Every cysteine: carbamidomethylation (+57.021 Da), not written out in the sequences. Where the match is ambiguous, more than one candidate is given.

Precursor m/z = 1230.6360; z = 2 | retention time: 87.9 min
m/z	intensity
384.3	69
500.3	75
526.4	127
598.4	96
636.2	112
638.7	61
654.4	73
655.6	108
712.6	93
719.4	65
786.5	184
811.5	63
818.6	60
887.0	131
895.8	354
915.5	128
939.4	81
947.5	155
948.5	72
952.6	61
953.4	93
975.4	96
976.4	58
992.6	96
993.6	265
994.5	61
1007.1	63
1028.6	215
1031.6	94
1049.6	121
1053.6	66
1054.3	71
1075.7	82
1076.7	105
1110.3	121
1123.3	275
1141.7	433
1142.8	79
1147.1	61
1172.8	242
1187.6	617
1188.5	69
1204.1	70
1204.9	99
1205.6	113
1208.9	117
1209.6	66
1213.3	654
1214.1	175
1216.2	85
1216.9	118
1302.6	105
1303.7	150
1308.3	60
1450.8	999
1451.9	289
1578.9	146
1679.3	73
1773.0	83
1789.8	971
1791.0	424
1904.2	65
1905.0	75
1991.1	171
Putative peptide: QLIDSNPNQPLVILEMESGASAK[+6.0201]
Probability: 0.99
Share of listed intensity explained: 53%; Cleavages seen: 13 of 22; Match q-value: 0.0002; From protein: Alanine--tRNA ligase, cytoplasmic (Aars1, Q8BGQ7); Location: 847-869; Protein's organism: Mus musculus; Precursor neutral mass: 2459.257 Da; Order not shown by the fragments: Q1-L2, P7-N8, P10-V12, S18-K23
Peak identities:
  526.4 y6
  655.6 y7
  786.5 y8
  915.5 y9
  1028.6 y10
  1141.7 y11
  1450.8 y14
  1578.9 y15
  1789.8 y17
  895.8 y17^2
  1904.2 y18
  952.6 y18^2
  1991.1 y19
  1053.6 y20^2
  1110.3 y21^2
  1773.0 y17-NH3
  654.4 b6-NH3
  992.6 b9-H2O
  993.6 b9-NH3
  1302.6 b12-NH3
  994.5 b9-NH3 M+1
  1142.8 y11 M+1
  1451.9 y14 M+1
  1791.0 y17 M+1
  1905.0 y18 M+1

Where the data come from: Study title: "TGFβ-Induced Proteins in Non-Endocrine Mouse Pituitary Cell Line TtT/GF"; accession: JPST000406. The sample originates from Mus musculus. The study asks which proteins are induced by TGFβ in the mouse pituitary cell line TtT/GF, which has folliculostellate and pericyte-like properties. SILAC was used: vehicle-treated cells in light medium were mixed with heavy-labelled cells treated with TGFβ or with the TGFβ receptor I inhibitor SB431542, in three experiments, with fractionated samples measured twice. The sample: strain: TtT/GF; material: cultured cells; silac mix: vehicle (light) and TGFβ (heavy); fraction: fraction 3. Proteolytic enzyme: trypsin. For these measurements the instrument was LTQ Orbitrap. Expect fragment mass errors of up to 0.5 m/z.